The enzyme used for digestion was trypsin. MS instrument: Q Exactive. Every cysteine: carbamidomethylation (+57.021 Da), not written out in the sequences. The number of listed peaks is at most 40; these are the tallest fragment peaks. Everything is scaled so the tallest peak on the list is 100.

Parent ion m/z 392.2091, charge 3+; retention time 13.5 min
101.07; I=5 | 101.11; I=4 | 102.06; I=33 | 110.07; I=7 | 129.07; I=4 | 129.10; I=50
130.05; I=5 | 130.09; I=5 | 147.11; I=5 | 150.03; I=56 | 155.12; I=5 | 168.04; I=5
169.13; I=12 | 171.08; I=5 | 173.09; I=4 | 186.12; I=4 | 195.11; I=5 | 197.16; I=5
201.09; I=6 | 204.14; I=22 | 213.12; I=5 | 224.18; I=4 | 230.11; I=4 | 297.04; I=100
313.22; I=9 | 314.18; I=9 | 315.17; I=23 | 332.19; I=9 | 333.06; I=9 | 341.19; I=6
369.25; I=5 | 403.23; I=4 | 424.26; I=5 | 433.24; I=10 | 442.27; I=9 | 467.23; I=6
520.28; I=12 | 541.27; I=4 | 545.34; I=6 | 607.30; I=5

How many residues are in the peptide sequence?
Number of residues: 11.

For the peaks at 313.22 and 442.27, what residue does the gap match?
The distance between the peaks is 129.05, which fits the residue mass of glutamate (E), 129.04.

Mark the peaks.
147.11 (y1 +K), 204.14 (y2 +G), 332.19 (y3 +Q), 403.23 (y4 +A), 313.22 (b3 +KLA), 442.27 (b4 +E), 129.10 (y1-H2O), 130.09 (y1-NH3), 186.12 (y2-H2O), 314.18 (y3-H2O), 315.17 (y3-NH3), 224.18 (b2-H2O), 424.26 (b4-H2O), 213.12 (b4-NH3(2+)), 101.11 (a1), 101.07 (Q immonium), 102.06 (E immonium)

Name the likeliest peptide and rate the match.
KLAEESNAQGK
Assignment confidence: 98%
Runners-up: nothing close

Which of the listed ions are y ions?
y1, y2, y3 and y4.

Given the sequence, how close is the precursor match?
The error is +5.5 ppm relative to the theoretical m/z of 392.2069.

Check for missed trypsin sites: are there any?
1 (after K1).

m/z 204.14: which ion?
The ion at m/z 204.14 is y2, corresponding to the last 2 residues (GK), charge 1+.